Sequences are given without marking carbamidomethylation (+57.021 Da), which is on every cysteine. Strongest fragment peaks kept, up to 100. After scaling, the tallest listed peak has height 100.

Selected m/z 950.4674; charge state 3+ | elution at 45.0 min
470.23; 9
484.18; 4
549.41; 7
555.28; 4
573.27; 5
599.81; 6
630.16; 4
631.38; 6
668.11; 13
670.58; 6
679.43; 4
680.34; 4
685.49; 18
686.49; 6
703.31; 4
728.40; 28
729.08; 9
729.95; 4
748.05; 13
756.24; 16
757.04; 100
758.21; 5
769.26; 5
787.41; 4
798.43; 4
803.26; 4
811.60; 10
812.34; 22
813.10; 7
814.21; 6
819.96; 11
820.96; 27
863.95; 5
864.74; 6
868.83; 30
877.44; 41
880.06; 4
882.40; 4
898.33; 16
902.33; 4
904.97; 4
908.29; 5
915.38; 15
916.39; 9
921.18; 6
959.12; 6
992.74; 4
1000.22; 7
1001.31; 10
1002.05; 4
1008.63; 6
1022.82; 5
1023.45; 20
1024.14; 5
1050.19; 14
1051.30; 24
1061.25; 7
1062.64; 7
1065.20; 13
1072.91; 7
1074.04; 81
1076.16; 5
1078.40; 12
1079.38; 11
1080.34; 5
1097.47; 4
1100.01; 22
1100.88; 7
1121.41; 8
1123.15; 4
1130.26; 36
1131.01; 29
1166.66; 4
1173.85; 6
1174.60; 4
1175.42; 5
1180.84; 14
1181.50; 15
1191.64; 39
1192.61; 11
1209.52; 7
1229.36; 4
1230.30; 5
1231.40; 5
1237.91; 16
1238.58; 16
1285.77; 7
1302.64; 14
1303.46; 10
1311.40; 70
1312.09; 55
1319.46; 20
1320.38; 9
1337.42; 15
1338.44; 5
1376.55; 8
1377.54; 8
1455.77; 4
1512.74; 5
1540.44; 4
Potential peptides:
- QVFNTLTEYIQGPCTGNQQSLAHSR: 0.99
Formula: C121H189N37O41S
Monoisotopic mass: 2848.3562 Da
Intensity explained: 45%
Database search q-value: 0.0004
Peak annotations: 470.23 y4 | 573.27 b5-NH3 | 685.49 b6-H2O | 686.49 b6-H2O M+1 | 703.31 b6 | 728.40 y13++ | 748.05 y14-H2O++ or y20-H2O+++ | 757.04 y14++ | 787.41 b7-NH3 | 798.43 y7 | 820.96 y15++ | 915.38 b8-H2O | 916.39 b8-H2O M+1 | 959.12 y17++ | 1023.45 y18++ or y9-NH3 | 1065.20 y19-H2O++ | 1074.04 y19++ | 1078.40 b9-H2O | 1097.47 y10 | 1130.26 y20++ | 1191.64 b10-H2O | 1209.52 b10 | 1238.58 y22++ | 1302.64 y23-H2O++ | 1311.40 y23++ | 1455.77 y13 | 1512.74 y14

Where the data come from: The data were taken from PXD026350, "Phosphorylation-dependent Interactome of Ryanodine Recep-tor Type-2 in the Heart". This sample is of Mus musculus origin. The study maps proteins that bind the cardiac ryanodine receptor RyR2 in mouse ventricles and asks how phosphorylation at serine 2814 changes these interactions. Wild-type ventricular lysates were pulled down with anti-RyR2 antibody, IgG isotype control or beads only. Parallel anti-RyR2 pull-downs were done from wild-type, S2814A (non-phosphorylatable) and S2814D (phosphomimetic) knock-in mice. Conditions of this sample: material: heart ventricle lysate. Digestion enzyme: trypsin. Tandem mass spectra were obtained on LTQ Orbitrap Discovery by means of CID fragmentation. Fragments were measured at unit resolution, so match them within 0.5 m/z.